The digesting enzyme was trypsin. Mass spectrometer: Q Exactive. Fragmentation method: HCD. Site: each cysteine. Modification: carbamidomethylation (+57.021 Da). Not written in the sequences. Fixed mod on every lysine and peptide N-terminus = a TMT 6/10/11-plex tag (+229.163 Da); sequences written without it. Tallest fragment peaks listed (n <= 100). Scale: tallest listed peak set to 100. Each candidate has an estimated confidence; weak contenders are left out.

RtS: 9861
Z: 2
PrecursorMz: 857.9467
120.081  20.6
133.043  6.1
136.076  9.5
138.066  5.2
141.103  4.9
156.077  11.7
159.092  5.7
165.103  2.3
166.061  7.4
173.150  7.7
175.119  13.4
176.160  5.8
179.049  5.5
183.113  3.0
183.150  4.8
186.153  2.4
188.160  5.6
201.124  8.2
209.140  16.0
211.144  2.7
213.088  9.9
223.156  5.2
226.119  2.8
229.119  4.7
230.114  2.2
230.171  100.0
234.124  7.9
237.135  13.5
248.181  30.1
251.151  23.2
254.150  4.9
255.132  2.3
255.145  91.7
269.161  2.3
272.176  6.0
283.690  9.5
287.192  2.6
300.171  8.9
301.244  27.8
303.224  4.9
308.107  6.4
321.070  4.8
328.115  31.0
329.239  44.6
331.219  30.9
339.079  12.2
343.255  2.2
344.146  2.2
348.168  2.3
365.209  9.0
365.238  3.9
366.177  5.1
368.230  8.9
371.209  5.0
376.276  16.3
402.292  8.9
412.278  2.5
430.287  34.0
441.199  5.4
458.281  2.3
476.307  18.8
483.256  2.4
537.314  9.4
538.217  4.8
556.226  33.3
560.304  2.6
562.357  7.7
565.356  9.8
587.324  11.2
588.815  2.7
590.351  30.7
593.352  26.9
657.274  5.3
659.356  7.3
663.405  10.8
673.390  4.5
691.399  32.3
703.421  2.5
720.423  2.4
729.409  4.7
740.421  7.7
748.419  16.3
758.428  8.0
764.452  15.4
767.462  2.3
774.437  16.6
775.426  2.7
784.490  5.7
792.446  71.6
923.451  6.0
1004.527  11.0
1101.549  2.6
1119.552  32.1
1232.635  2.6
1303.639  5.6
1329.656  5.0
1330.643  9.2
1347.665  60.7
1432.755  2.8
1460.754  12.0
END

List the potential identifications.
VFNTTPDDLDLHV
Confidence: 99%

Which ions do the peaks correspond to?
120.081 [imm. F] | 201.124 [DL-CO internal] | 213.088 [PD internal] | 223.156 [LH-CO internal] | 229.119 [DL internal] | 230.171 [intact tag] | 237.135 [y2-H2O+] | 251.151 [LH internal] | 255.145 [y2+] | 301.244 [a1+] | 328.115 [PDD internal] | 329.239 [b1+] | 344.146 [DDL internal] | 366.177 [DLH internal] | 368.230 [y3+] | 441.199 [PDDL internal] | 476.307 [b2+] | 483.256 [y4+] | 556.226 [PDDLD internal] | 562.357 [a3+] | 590.351 [b3+] | 663.405 [a4+] | 673.390 [b4-H2O+] | 691.399 [b4+] | 764.452 [a5+] | 774.437 [b5-H2O+] | 775.426 [b5-NH3+] | 792.446 [b5+] | 923.451 [y8+] | 1004.527 [b7+] | 1101.549 [b8-H2O+] | 1119.552 [b8+] | 1232.635 [b9+] | 1329.656 [b10-H2O+] | 1330.643 [b10-NH3+] | 1347.665 [b10+] | 1432.755 [a11+] | 1460.754 [b11+]

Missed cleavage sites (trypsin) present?
No.